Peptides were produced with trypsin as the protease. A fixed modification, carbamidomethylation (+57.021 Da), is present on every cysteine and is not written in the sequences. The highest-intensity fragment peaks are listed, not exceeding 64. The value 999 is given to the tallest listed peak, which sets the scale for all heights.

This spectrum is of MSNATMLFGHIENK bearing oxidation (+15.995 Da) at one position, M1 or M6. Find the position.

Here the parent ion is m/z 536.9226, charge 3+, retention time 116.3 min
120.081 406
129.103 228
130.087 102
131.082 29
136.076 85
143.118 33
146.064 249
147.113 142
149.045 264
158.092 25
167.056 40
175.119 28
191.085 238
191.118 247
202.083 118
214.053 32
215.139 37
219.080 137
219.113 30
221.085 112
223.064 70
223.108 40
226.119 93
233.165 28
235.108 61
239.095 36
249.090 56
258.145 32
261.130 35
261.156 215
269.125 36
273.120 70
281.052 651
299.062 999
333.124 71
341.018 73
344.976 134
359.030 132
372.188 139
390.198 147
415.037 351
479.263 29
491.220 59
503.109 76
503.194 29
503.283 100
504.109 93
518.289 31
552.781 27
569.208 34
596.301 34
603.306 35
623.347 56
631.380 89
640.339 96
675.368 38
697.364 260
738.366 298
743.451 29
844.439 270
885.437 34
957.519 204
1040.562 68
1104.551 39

The peptide is MSNATM(ox)LFGHIENK, with the modification on M6. Ion(s) b2 at 219.080, b3 at 333.124 and y9 at 1104.551: match for M6, no match for M1.

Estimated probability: 0.99
Assigned peaks: y1 (147.113), y2 (261.156), y2^2 (131.082), y3 (390.198), y4 (503.283), y5 (640.339), y6 (697.364), y7 (844.439), y8 (957.519), y8^2 (479.263), y9 (1104.551), y9^2 (552.781), y10^2 (603.306), b2 (219.080), b3 (333.124), y1-18 (129.103), y1-17 (130.087), y3-18 (372.188), a2 (191.085), int. SNA (273.120), imm F (120.081)